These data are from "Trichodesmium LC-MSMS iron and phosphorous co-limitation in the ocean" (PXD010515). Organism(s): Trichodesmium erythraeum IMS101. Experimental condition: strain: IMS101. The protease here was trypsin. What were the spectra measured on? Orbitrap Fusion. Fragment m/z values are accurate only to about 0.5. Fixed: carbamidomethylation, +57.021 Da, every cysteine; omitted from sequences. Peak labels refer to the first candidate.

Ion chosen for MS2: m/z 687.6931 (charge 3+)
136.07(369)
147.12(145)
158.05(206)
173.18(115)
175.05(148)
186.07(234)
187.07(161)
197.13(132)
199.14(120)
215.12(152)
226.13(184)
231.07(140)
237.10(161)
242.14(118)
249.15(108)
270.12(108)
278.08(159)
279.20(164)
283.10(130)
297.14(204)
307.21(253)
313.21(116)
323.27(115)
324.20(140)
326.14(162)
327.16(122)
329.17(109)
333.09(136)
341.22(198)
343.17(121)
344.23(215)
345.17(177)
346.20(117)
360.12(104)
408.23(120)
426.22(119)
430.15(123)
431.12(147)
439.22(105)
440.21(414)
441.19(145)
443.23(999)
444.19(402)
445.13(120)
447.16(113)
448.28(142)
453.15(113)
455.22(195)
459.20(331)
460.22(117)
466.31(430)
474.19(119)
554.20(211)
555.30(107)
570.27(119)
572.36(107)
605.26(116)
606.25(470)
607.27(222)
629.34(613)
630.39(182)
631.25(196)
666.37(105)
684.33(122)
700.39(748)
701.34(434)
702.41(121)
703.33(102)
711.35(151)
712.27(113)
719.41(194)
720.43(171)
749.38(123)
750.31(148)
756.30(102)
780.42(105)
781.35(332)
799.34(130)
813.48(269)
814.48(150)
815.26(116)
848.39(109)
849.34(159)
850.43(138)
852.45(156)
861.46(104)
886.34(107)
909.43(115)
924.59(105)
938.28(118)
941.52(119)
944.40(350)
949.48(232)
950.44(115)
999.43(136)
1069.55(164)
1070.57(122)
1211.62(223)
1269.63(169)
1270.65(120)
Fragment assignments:
- Y immonium, 136.07
- y1, 147.12
- a2, 158.05
- b2, 186.07
- b3, 333.09
- y4-17, 426.22
- b4-17, 430.15
- y4, 443.23
- y4+i, 444.19
- b4, 447.16
- y5, 606.25
- y6, 719.41
- y7, 848.39
- b8, 886.34
- y8, 949.48
- y8+i, 950.44
- b9, 999.43
Candidates, best first:
1. NAFNPNLDLLTEIYPQAK: confident, 99%
Mods: none
Elemental formula: C94H145N23O29
Calculated mass: 2060.0579 Da
Explained intensity: 23%
Protein match: Sulfotransferase (Tery_1481, Q115Q4)
Location: 259-276
Species: Trichodesmium erythraeum
Observed mass: 2060.057 Da
Order not fixed by the main ion series: N1-A2, P5-D8, P15-A17